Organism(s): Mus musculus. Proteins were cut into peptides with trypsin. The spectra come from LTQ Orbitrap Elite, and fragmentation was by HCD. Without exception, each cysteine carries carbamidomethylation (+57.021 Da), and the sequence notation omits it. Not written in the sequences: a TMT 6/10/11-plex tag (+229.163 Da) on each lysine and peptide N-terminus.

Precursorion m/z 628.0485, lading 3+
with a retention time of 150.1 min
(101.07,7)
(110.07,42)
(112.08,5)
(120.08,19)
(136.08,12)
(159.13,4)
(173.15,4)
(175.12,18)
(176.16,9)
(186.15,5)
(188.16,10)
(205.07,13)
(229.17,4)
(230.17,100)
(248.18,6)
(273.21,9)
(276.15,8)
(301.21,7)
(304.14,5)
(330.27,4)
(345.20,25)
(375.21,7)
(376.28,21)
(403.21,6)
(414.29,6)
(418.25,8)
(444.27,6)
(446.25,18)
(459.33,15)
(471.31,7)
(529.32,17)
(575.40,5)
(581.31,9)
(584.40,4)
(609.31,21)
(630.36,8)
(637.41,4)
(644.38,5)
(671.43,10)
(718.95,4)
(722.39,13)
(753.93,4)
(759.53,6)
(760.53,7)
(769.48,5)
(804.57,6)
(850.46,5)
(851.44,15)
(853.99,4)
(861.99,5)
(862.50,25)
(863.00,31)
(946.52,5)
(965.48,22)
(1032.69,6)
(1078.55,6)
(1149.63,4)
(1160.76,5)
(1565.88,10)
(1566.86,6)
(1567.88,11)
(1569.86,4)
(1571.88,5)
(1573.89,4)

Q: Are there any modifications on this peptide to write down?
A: No reportable modification.

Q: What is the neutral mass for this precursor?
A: The value is 1881.124 Da, the product of (m/z − 1.00728) and 3.

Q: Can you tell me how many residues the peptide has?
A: Peptide length = 10 residues.

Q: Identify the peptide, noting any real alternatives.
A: DTYLQDLAKK
Reliability: 99%

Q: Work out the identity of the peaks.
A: 230.17 -> cleaved tag, 345.20 -> b1, 965.48 -> b6, 609.31 -> b3, 376.28 -> y1, 446.25 -> b2, 459.33 -> y4^2, 722.39 -> b4, 136.08 -> imm Y, 581.31 -> a3, 418.25 -> a2, 101.07 -> imm Q, 804.57 -> y3, 1032.69 -> y5, 1078.55 -> b7, 1160.76 -> y6, 850.46 -> b5, 769.48 -> y9^2, 637.41 -> y7^2, 718.95 -> y8^2, 753.93 -> b9^2

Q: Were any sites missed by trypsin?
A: Number missed: 1, directly after K9.

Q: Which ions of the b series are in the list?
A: b1, b2, b3, b4, b5, b6, b7 and b9.

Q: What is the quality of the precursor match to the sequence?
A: The calculated value is m/z 628.0466, and the resulting error is +3.0 ppm.

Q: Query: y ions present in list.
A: y1, y3, y4, y5, y6, y7, y8 and y9.